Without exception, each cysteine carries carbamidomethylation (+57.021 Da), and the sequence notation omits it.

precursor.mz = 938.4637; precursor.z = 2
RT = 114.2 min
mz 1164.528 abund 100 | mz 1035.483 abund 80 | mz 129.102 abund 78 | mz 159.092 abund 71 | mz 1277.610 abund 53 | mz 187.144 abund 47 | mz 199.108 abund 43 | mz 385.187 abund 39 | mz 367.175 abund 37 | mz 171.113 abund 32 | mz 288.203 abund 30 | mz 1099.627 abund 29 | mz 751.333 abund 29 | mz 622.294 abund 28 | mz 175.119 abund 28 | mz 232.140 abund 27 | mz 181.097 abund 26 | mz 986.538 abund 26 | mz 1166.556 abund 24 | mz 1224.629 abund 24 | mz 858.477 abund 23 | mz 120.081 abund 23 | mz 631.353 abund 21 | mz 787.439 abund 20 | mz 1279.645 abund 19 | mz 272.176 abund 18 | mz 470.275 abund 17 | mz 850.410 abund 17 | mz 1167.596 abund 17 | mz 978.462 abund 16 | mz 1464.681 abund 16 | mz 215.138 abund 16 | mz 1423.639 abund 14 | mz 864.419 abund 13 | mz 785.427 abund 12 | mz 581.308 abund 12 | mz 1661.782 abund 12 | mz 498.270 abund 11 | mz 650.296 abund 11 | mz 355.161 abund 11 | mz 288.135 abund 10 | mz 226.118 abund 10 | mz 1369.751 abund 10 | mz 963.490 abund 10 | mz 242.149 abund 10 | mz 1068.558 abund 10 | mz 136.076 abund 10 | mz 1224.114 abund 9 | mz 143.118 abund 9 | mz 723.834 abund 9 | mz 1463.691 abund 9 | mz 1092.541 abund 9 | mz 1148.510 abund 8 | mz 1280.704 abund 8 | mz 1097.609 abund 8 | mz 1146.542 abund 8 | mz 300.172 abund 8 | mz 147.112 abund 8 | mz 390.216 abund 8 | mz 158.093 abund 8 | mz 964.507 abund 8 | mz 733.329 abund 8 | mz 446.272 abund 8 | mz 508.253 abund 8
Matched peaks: 175.119 y1 +R, 232.140 y2 +G, 508.253 y4 +FE, 622.294 y5 +N, 751.333 y6 +E, 864.419 y7 +I, 978.462 y8 +N, 1035.483 y9 +G, 1164.528 y10 +E, 1277.610 y11 +L, 1463.691 y12 +W, 1661.782 y14 +PT, 215.138 b2 +TL, 158.093 y1-NH3, 733.329 y6-H2O, 723.834 y12-NH3++, 581.308 b5-H2O, 187.144 a2, 171.113 int. PT-CO, 181.097 int. PT-H2O, 199.108 int. PT, 272.176 int. WL-CO, 288.135 int. TW, 300.172 int. WL, 367.175 int. PTW-H2O, 385.187 int. PTW, 498.270 int. LPTW, 120.081 F immonium, 159.092 W immonium
Leading candidate: TLPTWLEGNIENFEGR
Chance of being right: 99%
Lower-ranked matches: none
Modifications: none; Molecular formula: C84H126N22O27; Bond coverage: 12 of 15; Precursor neutral mass: 1874.913 Da

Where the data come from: Sample conditions: organism: Clostridium kluyveri-dominated enrichment culture; material: cell pellet; medium: mineral medium. For digestion, trypsin was used. The measurements used Q Exactive as the mass spectrometer and HCD for fragmentation.